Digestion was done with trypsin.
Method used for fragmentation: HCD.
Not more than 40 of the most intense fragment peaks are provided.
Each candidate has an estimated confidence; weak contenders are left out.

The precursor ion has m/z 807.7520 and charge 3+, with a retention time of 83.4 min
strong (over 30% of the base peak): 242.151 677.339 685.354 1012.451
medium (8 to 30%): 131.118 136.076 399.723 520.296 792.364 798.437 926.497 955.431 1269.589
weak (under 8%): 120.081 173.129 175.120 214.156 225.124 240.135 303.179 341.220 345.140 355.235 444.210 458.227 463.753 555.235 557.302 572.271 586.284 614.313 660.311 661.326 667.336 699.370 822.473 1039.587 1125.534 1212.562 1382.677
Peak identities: 175.120 = y1 +R, 303.179 = y3 +GA, 677.339 = y6 +PNY, 792.364 = y7 +D, 955.431 = y8 +Y, 1012.451 = y9 +G, 1125.534 = y10 +L, 1212.562 = y11 +S, 1269.589 = y12 +G, 1382.677 = y13 +L, 242.151 = b2 +IQ, 341.220 = b3 +V, 614.313 = b6 +SDA, 685.354 = b7 +A, 798.437 = b8 +I, 926.497 = b9 +Q, 1039.587 = b10 +L, 660.311 = y6-NH3, 225.124 = b2-NH3, 214.156 = a2, 345.140 = internal SDAA, 355.235 = internal IQL, 136.076 = Y immonium
What it could be:
  IQVSDAAIQLLGSLGYDPNYGAR: 0.99
Elemental formula: C107H169N29O35 | Precursor error: +0.2 ppm | Bond coverage: 16 of 22 | Neutral mass: 2420.234 Da | Order not fixed by the main ion series: I1-Q2, S4-A6, P18-Y20, G21-A22